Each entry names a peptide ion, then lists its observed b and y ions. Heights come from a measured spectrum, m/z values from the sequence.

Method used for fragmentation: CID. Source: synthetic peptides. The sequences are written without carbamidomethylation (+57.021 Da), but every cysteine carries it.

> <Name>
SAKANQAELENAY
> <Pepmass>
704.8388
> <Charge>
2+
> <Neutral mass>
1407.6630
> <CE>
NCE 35
peak_mz|Intensity|Annotation
253.118|4|y2
287.171|1|b3
336.177|1|b7(2+)
358.208|2|b4
367.161|6|y3
457.241|1|b9(2+)
472.251|4|b5
496.204|6|y4
521.762|3|b10(2+)
578.783|13|b11(2+)
600.310|16|b6
609.288|17|y5
614.302|100|b12(2+)
625.804|3|y11(2+)
661.323|1|y12(2+)
671.347|14|b7
738.330|7|y6
800.390|25|b8
809.368|7|y7
913.474|18|b9
937.426|4|y8
1042.516|22|b10
1051.469|3|y9
1122.506|3|y10
1156.559|8|b11
1227.596|2|b12
1250.601|1|y11

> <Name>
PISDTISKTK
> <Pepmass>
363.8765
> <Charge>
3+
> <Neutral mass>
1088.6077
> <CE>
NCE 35
peak_mz|Intensity|Annotation
147.113|2|y1
188.631|1|y3(2+)
211.144|9|b2
232.147|10|y4(2+)
248.160|6|y2
288.689|6|y5(2+)
298.176|2|b3
339.213|40|y6(2+)
376.255|4|y3
396.727|2|y7(2+)
413.203|25|b4
440.243|77|y8(2+)
463.287|100|y4
472.258|3|b9(2+)
496.785|41|y9(2+)
514.251|45|b5
576.372|6|y5
627.335|3|b6
677.419|2|y6
714.367|1|b7
792.446|1|y7
842.462|1|b8
879.478|1|y8

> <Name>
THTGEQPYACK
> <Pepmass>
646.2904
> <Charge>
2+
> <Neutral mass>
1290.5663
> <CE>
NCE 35
peak_mz|Intensity|Annotation
239.114|19|b2
307.143|3|y2
327.646|1|b6(2+)
340.162|5|b3
376.172|1|b7(2+)
378.181|2|y3
397.183|1|b4
448.203|1|y7(2+)
457.704|1|b8(2+)
493.222|1|b9(2+)
526.226|5|b5
527.237|1|y9(2+)
541.244|1|y4
573.238|2|b10(2+)
595.767|9|y10(2+)
638.297|100|y5
654.284|2|b6
751.337|1|b7
766.355|3|y6
895.398|2|y7
914.400|3|b8
952.419|20|y8
985.437|5|b9
1053.467|38|y9
1145.468|3|b10

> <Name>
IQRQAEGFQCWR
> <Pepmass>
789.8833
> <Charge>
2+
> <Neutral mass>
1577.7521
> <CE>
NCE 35
peak_mz|Intensity|Annotation
242.150|4|b2
361.198|6|y2
392.209|1|b7(2+)
398.251|16|b3
427.192|2|y6(2+)
491.714|1|y7(2+)
521.229|12|y3
526.310|6|b4
527.232|3|y8(2+)
529.773|3|b9(2+)
591.261|1|y9(2+)
597.347|13|b5
649.287|16|y4
669.312|12|y10(2+)
702.828|4|b11(2+)
726.389|77|b6
733.341|12|y11(2+)
783.411|6|b7
796.356|5|y5
853.377|100|y6
930.479|19|b8
982.420|23|y7
1053.457|27|y8
1058.538|19|b9
1181.516|31|y9
1218.568|12|b10
1337.617|1|y10
1404.648|12|b11

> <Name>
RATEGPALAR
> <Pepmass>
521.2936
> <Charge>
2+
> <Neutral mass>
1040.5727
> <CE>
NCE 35
peak_mz|Intensity|Annotation
175.119|25|y1
228.146|3|b2
246.156|5|y2
258.132|1|b5(2+)
264.169|1|y5(2+)
306.659|3|b6(2+)
329.193|5|b3
342.177|10|b7(2+)
357.201|2|y7(2+)
359.240|2|y3
398.719|6|b8(2+)
430.277|10|y4
434.238|4|b9(2+)
443.243|3|y9(2+)
458.236|62|b4
515.257|17|b5
527.330|4|y5
584.352|100|y6
612.310|3|b6
683.347|38|b7
713.394|6|y7
796.431|37|b8
814.442|23|y8
867.468|55|b9
885.479|34|y9

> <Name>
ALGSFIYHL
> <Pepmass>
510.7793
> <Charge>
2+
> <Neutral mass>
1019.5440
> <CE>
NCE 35
peak_mz|Intensity|Annotation
185.128|22|b2
242.150|4|b3
269.161|4|y2
273.158|1|y4(2+)
329.182|8|b4
346.692|1|y5(2+)
390.208|1|y6(2+)
418.719|4|y7(2+)
432.224|21|y3
445.232|23|b8(2+)
475.261|6|y8(2+)
476.250|11|b5
545.308|18|y4
589.334|7|b6
692.377|24|y5
752.398|3|b7
779.409|10|y6
836.430|100|y7
889.457|5|b8
949.514|1|y8